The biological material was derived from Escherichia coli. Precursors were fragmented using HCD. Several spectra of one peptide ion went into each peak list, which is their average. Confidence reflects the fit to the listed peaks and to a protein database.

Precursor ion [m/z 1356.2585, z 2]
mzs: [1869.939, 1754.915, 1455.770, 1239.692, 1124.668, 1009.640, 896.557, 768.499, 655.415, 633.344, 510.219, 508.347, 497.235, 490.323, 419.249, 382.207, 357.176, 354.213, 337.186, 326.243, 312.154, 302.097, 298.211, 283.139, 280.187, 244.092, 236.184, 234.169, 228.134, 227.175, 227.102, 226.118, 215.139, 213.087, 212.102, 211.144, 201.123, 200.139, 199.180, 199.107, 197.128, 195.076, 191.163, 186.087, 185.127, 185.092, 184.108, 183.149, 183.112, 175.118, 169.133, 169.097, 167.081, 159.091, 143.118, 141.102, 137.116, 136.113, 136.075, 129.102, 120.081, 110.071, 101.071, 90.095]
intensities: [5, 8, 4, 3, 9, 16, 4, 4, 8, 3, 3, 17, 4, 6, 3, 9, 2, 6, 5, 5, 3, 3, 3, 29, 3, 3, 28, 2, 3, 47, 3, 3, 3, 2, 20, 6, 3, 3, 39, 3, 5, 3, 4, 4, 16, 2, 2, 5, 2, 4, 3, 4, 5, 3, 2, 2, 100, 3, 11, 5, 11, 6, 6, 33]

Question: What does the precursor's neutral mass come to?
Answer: Result 2710.502 Da; calc: (m/z − 1.00728) × 2.

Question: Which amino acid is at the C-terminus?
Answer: It is arginine (R).

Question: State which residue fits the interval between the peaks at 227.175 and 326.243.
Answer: Measured gap 99.068 versus residue mass 99.068: a match to valine (V).

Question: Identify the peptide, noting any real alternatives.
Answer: LIVK[+8.0142]PNAVNGELSEDDIQLFPLLR[+10.0083] (near certain)

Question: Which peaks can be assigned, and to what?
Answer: imm Q at 101.07 | imm F at 120.08 | y1+ at 185.13 | a2+ at 199.18 | b2+ at 227.18 | internal PNA at 283.14 | y2+ at 298.21 | b3+ at 326.24 | internal DIQ at 357.18 | internal PNAV at 382.21 | internal K[+8.0142]PNA at 419.25 | y4+ at 508.35 | y5+ at 655.42 | y6+ at 768.50 | y7+ at 896.56 | y8+ at 1009.64 | y9+ at 1124.67 | y10+ at 1239.69 | y12+ at 1455.77 | y15+ at 1754.92

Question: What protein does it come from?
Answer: Glutaredoxin 2 (grxB, P0AC59), residues 157 to 180.